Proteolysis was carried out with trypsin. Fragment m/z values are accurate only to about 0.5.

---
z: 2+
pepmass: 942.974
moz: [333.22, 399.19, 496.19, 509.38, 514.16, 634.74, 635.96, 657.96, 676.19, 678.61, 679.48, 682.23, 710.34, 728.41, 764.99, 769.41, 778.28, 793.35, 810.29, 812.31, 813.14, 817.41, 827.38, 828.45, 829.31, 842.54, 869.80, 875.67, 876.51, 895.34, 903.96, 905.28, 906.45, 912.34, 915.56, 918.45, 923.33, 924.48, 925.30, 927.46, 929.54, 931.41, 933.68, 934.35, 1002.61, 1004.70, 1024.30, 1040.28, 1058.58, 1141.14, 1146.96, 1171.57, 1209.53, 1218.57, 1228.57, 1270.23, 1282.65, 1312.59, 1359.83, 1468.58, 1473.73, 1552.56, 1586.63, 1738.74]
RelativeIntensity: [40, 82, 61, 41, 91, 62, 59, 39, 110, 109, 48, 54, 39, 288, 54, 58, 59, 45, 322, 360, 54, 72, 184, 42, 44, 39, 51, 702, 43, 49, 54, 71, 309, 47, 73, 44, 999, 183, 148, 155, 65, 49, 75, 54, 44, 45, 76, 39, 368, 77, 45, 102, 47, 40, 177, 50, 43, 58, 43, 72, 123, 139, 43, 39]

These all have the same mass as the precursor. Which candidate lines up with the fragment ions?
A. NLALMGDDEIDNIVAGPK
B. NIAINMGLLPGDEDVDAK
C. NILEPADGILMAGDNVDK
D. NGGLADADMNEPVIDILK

(B)
In terms of matched b and y ions, the counts are 5 for A, 13 for B, 4 for C and 5 for D.

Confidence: near certain, 99%
Labelled peaks: [(333.22, "y3"), (509.38, "b5-NH3"), (676.19, "y6"), (728.41, "y14-H2O++"), (810.29, "b8-NH3"), (827.38, "b8"), (828.45, "b8 iso1"), (829.31, "y16++"), (923.33, "b9-NH3"), (924.48, "b9-NH3 iso1"), (927.46, "y9-H2O"), (1058.58, "y10"), (1171.57, "y11"), (1209.53, "b12"), (1228.57, "y12"), (1473.73, "y14"), (1552.56, "b15"), (1586.63, "y15"), (1738.74, "b17")]